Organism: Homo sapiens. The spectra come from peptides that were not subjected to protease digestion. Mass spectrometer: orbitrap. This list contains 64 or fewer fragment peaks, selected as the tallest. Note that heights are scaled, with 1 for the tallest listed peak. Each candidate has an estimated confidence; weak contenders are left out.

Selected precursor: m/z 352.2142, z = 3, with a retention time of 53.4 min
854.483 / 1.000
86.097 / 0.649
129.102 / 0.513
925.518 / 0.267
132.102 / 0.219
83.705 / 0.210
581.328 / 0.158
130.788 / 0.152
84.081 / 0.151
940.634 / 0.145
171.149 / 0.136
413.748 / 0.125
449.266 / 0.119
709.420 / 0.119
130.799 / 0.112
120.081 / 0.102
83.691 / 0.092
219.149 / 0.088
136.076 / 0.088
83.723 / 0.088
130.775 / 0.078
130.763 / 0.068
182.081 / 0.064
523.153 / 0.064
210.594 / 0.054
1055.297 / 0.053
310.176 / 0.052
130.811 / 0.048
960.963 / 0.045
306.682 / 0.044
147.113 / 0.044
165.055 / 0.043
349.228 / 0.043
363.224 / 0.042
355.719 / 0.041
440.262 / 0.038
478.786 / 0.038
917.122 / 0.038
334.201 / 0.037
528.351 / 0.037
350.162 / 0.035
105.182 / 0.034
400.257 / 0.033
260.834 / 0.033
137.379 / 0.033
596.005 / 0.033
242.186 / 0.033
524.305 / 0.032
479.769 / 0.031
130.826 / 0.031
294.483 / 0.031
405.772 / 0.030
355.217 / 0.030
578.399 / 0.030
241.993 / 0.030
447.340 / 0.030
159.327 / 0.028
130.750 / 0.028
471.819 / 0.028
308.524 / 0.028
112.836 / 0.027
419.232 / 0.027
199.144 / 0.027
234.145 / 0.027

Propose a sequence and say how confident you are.
VVFKGTLKY (confident)

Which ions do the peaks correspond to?
y1	182.081
y2	310.176
y4	524.305
y5	581.328
y6	709.420
y6++	355.217
b2	199.144
a2	171.149
int. KGTL	400.257
imm. K-NH3	84.081
imm. L/I	86.097
imm. F	120.081
imm. Y	136.076